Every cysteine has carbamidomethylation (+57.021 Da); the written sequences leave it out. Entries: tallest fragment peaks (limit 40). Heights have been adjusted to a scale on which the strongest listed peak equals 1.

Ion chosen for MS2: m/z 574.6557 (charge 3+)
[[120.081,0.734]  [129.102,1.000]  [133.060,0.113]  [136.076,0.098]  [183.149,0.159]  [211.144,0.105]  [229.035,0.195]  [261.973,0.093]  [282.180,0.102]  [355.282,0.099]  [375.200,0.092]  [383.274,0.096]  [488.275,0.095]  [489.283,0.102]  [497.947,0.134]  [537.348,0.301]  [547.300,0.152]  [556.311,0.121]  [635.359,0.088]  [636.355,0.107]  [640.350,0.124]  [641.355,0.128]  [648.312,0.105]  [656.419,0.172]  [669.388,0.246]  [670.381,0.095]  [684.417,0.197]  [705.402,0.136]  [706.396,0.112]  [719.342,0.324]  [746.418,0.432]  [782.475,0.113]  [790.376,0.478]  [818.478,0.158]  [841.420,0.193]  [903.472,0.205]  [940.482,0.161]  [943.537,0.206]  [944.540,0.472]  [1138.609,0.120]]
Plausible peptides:
#1 KGLEQLLVGGSHLKEN | fairly high
Formula: C75H128N22O24 | Intensity explained: 16% | Bond coverage: 6 of 15 | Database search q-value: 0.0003 | Source protein: Collagen alpha-1(VI) chain (COL6A1, P12109) | Protein positions: 135-150 | Species: Homo sapiens | Neutral mass: 1720.945 Da | Order not shown by the fragments: K1-Q5, G9-S11, H12-E15
Peaks accounted for:
- b6, 669.388
- y8, 841.420
- y9, 940.482
- y5, 640.350
- b5, 556.311
- y1, 133.060
- b7, 782.475
- b3-NH3, 282.180
- b10-H2O^2, 489.283

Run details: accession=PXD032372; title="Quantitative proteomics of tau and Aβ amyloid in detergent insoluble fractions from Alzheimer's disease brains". Species sampled: Homo sapiens. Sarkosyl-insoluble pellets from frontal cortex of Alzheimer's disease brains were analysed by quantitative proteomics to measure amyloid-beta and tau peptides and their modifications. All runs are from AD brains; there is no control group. Recorded for this sample: material: frontal cortex; clinical group: Alzheimer's disease. Proteins were cut into peptides with Lys-N. Acquisition details: instrument Orbitrap Eclipse, fragmentation HCD.